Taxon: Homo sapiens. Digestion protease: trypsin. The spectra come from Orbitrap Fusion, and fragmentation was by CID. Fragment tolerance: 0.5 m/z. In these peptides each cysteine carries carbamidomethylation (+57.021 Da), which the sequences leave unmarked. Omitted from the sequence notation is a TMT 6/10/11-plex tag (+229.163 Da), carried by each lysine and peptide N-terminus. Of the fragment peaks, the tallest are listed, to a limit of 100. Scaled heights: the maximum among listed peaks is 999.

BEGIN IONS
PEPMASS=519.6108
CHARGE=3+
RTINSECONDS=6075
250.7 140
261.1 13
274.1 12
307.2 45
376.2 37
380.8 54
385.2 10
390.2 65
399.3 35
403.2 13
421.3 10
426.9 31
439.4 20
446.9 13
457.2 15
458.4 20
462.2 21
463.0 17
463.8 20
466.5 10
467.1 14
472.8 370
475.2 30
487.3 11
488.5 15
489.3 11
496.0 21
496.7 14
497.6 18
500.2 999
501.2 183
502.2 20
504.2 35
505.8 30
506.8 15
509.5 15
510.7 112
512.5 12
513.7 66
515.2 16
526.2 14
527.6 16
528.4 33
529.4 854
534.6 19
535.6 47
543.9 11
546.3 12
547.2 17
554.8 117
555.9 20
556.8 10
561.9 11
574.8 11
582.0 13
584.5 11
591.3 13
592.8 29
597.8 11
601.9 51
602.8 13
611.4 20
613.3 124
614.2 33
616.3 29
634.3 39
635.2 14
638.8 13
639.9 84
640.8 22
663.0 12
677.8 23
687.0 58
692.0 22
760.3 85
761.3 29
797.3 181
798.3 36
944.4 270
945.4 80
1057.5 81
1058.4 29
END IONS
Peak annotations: {"500.2": "y4+", "529.4": "b7++", "472.8": "b6++", "944.4": "b6+", "501.2": "y4+ M+1", "797.3": "b5+", "250.7": "y4++", "613.3": "y5+", "760.3": "y6+", "1057.5": "b7+", "945.4": "b6+ M+1", "380.8": "y6++", "307.2": "y5++", "634.3": "b4+", "798.3": "b5+ M+1", "399.3": "b5++", "614.2": "y5+ M+1", "505.8": "y8++", "616.3": "b4-H2O+", "761.3": "y6+ M+1", "1058.4": "b7+ M+1", "692.0": "b10++", "462.2": "y7++", "463.8": "b6-H2O++", "635.2": "b4+ M+1"}
Top hit: STESYFIPEVR
Estimated confidence: confident, 99%
Mods: only the fixed ones | Theoretical neutral mass: 1555.8085 Da | Share of listed intensity explained: 73% | Cleavages seen: 6 of 10 | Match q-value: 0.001 | Organism: Homo sapiens | Observed mass: 1555.811 Da | Order not fixed by the main ion series: S1-E3, P8-V10